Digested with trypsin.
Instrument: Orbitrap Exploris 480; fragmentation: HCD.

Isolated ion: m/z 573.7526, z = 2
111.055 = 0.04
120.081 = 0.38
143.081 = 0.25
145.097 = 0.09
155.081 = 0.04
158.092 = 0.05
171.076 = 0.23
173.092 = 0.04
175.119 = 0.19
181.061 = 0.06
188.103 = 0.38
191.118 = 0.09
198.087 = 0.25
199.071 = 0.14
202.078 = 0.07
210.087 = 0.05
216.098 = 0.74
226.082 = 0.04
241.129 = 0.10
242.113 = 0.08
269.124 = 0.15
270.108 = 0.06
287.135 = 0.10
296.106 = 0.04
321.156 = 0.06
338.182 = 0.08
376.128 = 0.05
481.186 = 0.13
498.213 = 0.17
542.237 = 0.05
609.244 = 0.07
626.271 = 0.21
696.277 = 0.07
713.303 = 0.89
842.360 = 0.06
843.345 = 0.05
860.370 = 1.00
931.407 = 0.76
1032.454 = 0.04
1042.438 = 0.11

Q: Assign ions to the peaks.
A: 175.119 [y1] | 338.182 [y2] | 498.213 [y3] | 626.271 [y4] | 713.303 [y5] | 860.370 [y6] | 931.407 [y7] | 1032.454 [y8] | 216.098 [b2] | 287.135 [b3] | 158.092 [y1-NH3] | 321.156 [y2-NH3] | 481.186 [y3-NH3] | 609.244 [y4-NH3] | 696.277 [y5-NH3] | 842.360 [y6-H2O] | 843.345 [y6-NH3] | 198.087 [b2-H2O] | 199.071 [b2-NH3] | 269.124 [b3-H2O] | 270.108 [b3-NH3] | 188.103 [a2] | 145.097 [int(TA-CO)] | 155.081 [int(TA-H2O)] | 173.092 [int(TA)] | 376.128 [int(SQC[Carbamidomethyl])] | 120.081 [Imm-F]

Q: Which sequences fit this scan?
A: {"NTAFSQC[Carbamidomethyl]YR": 0.99}

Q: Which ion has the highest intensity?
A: m/z 860.370 is y6: the last 6 residues (FSQCYR), charge 1+.